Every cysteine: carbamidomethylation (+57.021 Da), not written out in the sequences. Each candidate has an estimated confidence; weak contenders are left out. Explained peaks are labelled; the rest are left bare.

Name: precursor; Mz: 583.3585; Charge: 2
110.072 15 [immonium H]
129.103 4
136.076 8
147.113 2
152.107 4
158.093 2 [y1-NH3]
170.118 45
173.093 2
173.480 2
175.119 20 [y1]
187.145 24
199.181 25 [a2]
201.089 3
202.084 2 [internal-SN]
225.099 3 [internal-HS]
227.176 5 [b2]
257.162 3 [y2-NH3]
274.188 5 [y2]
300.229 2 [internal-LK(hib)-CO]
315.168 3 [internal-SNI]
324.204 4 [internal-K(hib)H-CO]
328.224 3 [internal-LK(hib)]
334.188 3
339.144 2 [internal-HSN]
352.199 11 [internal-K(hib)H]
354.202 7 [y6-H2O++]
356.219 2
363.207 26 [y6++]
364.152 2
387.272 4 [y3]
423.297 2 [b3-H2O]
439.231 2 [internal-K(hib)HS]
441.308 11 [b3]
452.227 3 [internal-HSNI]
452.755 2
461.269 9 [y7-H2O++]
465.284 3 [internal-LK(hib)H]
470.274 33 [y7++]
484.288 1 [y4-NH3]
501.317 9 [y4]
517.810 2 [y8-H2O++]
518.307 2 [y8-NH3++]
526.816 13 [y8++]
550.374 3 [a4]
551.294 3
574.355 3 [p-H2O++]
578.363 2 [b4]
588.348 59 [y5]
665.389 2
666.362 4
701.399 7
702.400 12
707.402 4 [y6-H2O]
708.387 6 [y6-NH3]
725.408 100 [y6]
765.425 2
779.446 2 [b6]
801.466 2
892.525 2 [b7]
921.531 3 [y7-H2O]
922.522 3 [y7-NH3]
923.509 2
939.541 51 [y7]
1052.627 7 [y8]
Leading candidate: LLK(hib)HSNIVR (confidence 90%)
Calculated monoisotopic mass: 1164.6979 Da | Matched intensity: 78% | Bonds covered: 8 of 8 | Protein: Calcium/calmodulin-dependent protein kinase type II subunit beta (Camk2b, P28652) | Protein positions: 67-75 | Organism: Mus musculus | Observed mass: 1164.702 Da | Order not shown by the fragments: none

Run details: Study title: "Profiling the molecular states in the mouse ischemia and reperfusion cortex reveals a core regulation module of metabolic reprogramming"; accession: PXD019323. Derived from Mus musculus. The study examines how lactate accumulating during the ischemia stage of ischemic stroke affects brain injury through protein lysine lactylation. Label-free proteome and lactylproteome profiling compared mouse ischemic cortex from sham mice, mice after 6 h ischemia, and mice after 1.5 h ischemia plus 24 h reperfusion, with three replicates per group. Proteins were subjected to digestion with trypsin. Tandem mass spectra were obtained on Q Exactive Plus by means of HCD fragmentation.